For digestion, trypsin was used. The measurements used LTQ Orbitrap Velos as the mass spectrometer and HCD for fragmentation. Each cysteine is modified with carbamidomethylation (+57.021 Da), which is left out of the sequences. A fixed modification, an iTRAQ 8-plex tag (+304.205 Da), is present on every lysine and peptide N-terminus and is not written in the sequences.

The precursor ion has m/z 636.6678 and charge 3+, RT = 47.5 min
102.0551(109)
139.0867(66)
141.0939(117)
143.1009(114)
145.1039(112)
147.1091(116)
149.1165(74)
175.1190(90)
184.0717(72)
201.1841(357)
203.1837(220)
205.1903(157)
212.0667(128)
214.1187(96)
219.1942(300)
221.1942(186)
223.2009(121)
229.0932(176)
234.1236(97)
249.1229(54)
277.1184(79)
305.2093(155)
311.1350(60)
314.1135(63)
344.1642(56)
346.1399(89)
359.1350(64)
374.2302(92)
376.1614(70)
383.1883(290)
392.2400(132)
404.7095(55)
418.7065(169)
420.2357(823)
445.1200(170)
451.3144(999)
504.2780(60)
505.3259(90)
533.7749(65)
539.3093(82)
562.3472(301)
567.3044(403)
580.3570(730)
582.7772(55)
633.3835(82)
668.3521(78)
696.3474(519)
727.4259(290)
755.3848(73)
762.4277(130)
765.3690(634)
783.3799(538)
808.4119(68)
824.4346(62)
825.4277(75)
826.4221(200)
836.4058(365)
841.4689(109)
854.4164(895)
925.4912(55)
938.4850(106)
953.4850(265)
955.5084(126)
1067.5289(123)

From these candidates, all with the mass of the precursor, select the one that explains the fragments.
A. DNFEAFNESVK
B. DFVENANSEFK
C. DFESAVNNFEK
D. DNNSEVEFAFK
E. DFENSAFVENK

C

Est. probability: 0.99
Ions assigned: {"451.3144": "y1", "854.4164": "b5", "420.2357": "b1", "580.3570": "y2", "765.3690": "b4-H2O", "783.3799": "b4", "696.3474": "b3", "567.3044": "b2", "836.4058": "b5-H2O", "562.3472": "y2-H2O", "727.4259": "y3", "953.4850": "b6", "826.4221": "a5", "229.0932": "int(NN)", "305.2093": "tag ion", "392.2400": "a1", "955.5084": "y5", "1067.5289": "b7", "841.4689": "y4", "102.0551": "Imm-E", "938.4850": "y5-NH3", "214.1187": "int(VN)", "539.3093": "a2", "277.1184": "int(FE)", "668.3521": "a3", "755.3848": "a4", "376.1614": "int(NNF)", "824.4346": "y4-NH3", "925.4912": "a6", "249.1229": "int(FE-CO)"}